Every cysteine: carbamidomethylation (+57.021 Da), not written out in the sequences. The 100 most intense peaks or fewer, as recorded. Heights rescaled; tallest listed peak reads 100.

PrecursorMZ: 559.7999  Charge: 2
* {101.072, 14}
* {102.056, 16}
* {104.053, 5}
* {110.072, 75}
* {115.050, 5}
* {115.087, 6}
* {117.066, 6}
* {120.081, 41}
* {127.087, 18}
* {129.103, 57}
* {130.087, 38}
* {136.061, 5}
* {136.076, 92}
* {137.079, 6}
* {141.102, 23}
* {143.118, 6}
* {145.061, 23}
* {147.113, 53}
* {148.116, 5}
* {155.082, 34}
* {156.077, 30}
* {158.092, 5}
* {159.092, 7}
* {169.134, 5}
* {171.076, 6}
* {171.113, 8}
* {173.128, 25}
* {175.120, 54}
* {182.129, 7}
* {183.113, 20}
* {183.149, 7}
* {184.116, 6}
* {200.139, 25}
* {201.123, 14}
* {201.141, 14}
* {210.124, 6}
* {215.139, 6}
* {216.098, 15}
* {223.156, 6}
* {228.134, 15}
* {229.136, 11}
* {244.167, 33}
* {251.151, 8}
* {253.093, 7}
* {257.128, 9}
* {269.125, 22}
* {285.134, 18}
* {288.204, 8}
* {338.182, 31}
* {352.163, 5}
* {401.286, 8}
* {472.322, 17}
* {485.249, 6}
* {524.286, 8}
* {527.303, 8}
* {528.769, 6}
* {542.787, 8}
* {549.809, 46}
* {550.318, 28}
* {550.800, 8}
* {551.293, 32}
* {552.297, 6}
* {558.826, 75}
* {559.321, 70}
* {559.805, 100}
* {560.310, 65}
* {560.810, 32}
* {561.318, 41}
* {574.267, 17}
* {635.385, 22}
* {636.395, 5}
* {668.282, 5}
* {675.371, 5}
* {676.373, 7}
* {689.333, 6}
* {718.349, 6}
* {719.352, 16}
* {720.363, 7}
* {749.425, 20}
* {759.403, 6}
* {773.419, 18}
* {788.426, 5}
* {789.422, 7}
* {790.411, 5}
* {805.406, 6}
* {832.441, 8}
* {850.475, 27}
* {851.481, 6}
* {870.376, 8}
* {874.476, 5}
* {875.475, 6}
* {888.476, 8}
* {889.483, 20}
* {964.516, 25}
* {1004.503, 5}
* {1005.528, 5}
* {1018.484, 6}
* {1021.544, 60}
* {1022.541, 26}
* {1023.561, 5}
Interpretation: PGNTNYAILR
Reliability: 99%
Mods: none; Formula: C49H79N15O15; Theoretical neutral mass: 1117.5880 Da; Mass error: -2.5 ppm; Intensity explained: 26%; Bonds covered: 9 of 9; Stretches of unproven order: none
Peaks accounted for: 175.120 is y1, 288.204 is y2, 401.286 is y3, 472.322 is y4, 635.385 is y5, 749.425 is y6, 850.475 is y7, 964.516 is y8, 1021.544 is y9, 155.082 is b2, 269.125 is b3, 158.092 is y1-17, 1004.503 is y9-17, 352.163 is b4-18, 127.087 is a2, 550.800 is precursor-18^2, 551.293 is precursor-17^2, 136.076 is Imm-Y, 137.079 is Imm-Y iso1, 851.481 is y7 iso1, 1022.541 is y9 iso1

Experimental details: The sample material stems from Homo sapiens. The sample: material: cells; extract: HLA class I bound peptides (immunoprecipitation); fraction: SCX fraction 2. The peptide ions were fragmented by HCD.